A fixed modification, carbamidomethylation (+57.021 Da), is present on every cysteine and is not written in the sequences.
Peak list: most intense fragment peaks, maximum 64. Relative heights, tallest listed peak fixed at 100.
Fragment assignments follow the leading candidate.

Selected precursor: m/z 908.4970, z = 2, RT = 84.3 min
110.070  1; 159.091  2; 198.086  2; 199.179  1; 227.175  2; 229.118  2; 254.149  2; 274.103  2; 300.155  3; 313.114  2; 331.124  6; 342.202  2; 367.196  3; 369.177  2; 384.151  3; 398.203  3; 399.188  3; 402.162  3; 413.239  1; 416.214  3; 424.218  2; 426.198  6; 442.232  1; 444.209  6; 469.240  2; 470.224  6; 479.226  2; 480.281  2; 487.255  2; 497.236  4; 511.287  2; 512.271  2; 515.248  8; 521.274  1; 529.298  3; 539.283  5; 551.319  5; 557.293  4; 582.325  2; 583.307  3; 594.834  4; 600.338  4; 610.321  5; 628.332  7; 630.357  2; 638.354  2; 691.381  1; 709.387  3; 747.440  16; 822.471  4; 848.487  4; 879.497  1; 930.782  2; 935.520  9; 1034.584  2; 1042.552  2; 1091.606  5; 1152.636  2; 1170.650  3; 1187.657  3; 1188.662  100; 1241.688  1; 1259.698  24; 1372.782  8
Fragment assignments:
mz,ion
367.196,y3 +GYK
480.281,y4 +L
551.319,y5 +A
747.440,y7 +PV
848.487,y8 +T
935.520,y9 +S
1034.584,y10 +V
1091.606,y11 +G
1188.662,y12 +P
594.834,y12²⁺
1259.698,y13 +A
630.357,y13²⁺
1372.782,y14 +L
331.124,b4
444.209,b5 +L
557.293,b6 +L
628.332,b7 +A
1170.650,y12-H2O
1241.688,y13-H2O
198.086,b3-H2O
313.114,b4-H2O
426.198,b5-H2O
539.283,b6-H2O
610.321,b7-H2O
416.214,a5
529.298,a6
600.338,a7
199.179,internal LL-CO
227.175,internal LL
229.118,internal DL
254.149,internal PGV
274.103,internal SAD
300.155,internal ADL
342.202,internal DLL
413.239,internal ADLL
442.232,internal PGVST
Candidate peptides:
* GSADLLAPGVSTPVALGYK 99%
Modifications: none | Elemental formula: C82H134N20O26 | Precursor error: +0.9 ppm | Matched intensity: 78% | Bonds covered: 12 of 18 | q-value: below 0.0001 | Protein match: Uncharacterized protein (TGME49_308860, A0A125YYN9) | Protein positions: 507-525 | Neutral mass: 1814.979 Da

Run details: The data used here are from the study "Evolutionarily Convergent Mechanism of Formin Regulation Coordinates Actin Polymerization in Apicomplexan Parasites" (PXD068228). Sample source (organism): Toxoplasma gondii ME49. The sample: strain: ME49; extract: in-gel tryptic digest. Proteins were cut into peptides with trypsin. The peptides were measured on Orbitrap Eclipse.